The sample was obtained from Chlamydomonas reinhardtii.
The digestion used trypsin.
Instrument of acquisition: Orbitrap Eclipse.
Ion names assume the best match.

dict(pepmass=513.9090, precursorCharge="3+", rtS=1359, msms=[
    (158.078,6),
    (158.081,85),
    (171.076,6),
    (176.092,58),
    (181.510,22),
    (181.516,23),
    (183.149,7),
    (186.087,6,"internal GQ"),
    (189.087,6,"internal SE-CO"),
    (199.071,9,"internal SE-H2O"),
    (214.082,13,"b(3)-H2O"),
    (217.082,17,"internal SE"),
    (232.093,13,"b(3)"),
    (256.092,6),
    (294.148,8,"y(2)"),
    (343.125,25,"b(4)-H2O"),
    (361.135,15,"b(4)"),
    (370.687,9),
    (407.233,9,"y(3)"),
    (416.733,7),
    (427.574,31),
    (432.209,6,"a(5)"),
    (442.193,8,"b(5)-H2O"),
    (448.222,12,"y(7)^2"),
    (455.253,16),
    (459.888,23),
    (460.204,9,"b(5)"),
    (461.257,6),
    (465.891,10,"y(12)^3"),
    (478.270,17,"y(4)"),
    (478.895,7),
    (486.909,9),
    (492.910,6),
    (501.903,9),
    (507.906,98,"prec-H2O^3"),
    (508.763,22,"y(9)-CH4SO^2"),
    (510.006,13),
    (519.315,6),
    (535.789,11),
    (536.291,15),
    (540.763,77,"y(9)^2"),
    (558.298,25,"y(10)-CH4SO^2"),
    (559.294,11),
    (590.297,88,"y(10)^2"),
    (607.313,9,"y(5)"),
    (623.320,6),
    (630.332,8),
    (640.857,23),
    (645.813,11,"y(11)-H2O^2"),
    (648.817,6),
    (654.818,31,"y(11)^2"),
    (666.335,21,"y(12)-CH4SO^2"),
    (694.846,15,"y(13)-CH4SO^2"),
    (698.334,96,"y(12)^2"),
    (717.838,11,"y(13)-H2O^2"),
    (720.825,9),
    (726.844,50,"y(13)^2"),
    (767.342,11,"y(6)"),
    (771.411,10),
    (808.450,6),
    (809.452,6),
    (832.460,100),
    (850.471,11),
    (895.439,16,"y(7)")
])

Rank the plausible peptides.
SGSEVGQKC(cam)EALM(ox)K (99%)